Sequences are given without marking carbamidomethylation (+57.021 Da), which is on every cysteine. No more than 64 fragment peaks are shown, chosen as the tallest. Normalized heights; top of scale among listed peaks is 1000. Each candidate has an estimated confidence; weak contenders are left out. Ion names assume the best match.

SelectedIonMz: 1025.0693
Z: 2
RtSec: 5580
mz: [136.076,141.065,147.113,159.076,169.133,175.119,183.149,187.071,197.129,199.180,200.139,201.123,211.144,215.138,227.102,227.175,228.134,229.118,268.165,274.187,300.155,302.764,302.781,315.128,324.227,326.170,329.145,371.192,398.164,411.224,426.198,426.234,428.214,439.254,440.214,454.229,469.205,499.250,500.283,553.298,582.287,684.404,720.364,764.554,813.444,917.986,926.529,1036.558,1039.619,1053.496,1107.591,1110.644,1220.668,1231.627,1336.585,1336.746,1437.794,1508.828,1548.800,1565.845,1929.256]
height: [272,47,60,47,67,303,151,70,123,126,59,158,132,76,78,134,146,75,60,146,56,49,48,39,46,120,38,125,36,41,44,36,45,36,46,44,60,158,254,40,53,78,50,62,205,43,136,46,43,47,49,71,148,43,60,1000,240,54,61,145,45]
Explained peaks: y1 +R (175.119) | y2 +V (274.187) | y4 +PQ(+0.98) (500.283) | y6 +AL (684.404) | y7 +E (813.444) | y8 +I (926.529) | y9 +L (1039.619) | y10 +A (1110.644) | y12 +PE (1336.746) | y13 +T (1437.794) | y14 +A (1508.828) | y15 +G (1565.845) | b2 +IL (227.175) | a2 (199.180) | int AD-CO (159.076) | int LP-CO (183.149) | int AD (187.071) | int Q(+0.98)V-CO (201.123) | int LP (211.144) | int PE (227.102) | int Q(+0.98)V (229.118) | int LAD (300.155) | int ADAG (315.128) | int PQ(+0.98)V (326.170) | int LADA (371.192) | int PEAL (411.224) | int LPQ(+0.98)V (439.254)
Top candidate: ILADAGATPEALIEALPQ(+0.98)VR
How sure: 0.98
Not ruled out: nothing close
Modifications: deamidation on Q18
Molecular formula: C91H153N23O30
Calculated monoisotopic mass: 2048.1154 Da
Error: +4.2 ppm
Intensity explained: 64%
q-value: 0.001
Precursor neutral mass: 2048.124 Da
Order not fixed by the main ion series: A3-A5, P9-E10, A15-L16, P17-Q18

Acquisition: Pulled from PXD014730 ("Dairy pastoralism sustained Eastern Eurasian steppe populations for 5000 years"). Conditions of this sample: organism: Homo sapiens (ancient); material: dental calculus; extract: demineralized, SP3 protein extraction. The proteins were cleaved with trypsin. Note that the instrument was Q Exactive.